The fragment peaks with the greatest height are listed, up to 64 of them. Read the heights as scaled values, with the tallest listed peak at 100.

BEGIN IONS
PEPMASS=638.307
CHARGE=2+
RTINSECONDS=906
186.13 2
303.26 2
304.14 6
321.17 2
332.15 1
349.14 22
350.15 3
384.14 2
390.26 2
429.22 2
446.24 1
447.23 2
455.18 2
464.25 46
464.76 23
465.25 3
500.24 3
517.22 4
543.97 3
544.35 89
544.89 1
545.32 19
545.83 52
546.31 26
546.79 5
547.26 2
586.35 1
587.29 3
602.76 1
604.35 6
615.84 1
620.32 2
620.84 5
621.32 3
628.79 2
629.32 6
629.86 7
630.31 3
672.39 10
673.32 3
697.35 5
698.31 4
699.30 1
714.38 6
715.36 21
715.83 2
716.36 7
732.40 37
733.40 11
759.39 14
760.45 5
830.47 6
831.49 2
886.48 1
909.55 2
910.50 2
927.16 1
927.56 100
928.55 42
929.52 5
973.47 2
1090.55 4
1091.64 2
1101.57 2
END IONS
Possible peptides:
#1 ANYPASQPGSQR: 99%
Modified residues: none; Elemental formula: C53H82N18O19; Calculated mass: 1274.6004 Da; Backbone bonds with an ion: 10 of 11; Protein match: Acetolactate synthase small subunit (Blon_0398, B7GN13)
Peak annotations: {"b2": 186.13, "y2": 303.26, "b3-17": 332.15, "b3": 349.14, "b3+i": 350.15, "y3": 390.26, "y4": 447.23, "y9^2": 464.25, "b5-17": 500.24, "b5": 517.22, "y5": 544.35, "y10^2": 545.83, "b6-18": 586.35, "b6-17": 587.29, "b6": 604.35, "prec-18^2": 629.32, "y6": 672.39, "y6+i": 673.32, "b7-18": 714.38, "b7-17": 715.36, "b7": 732.40, "b7+i": 733.40, "y7": 759.39, "y7+i": 760.45, "y8": 830.47, "y8+i": 831.49, "b9": 886.48, "y9-17": 910.50, "y9": 927.56, "y9+i": 928.55, "b10": 973.47, "y10": 1090.55, "y10+i": 1091.64, "b11": 1101.57}

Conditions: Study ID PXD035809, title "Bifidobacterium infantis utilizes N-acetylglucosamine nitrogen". The study's record names Bifidobacterium longum subsp. infantis and Bifidobacterium longum subsp. infantis ATCC 15697 = JCM 1222 = DSM 20088. Recorded for this sample: strain: ATCC 15697 (UMA 272); material: cells; medium: modified MRS with L-cysteine 0.03% only; time: mid-exponential phase. Protein cleavage by trypsin. The mass spectrometer used for acquisition was Orbitrap Fusion. MS2 resolution: low (0.5 m/z tolerance).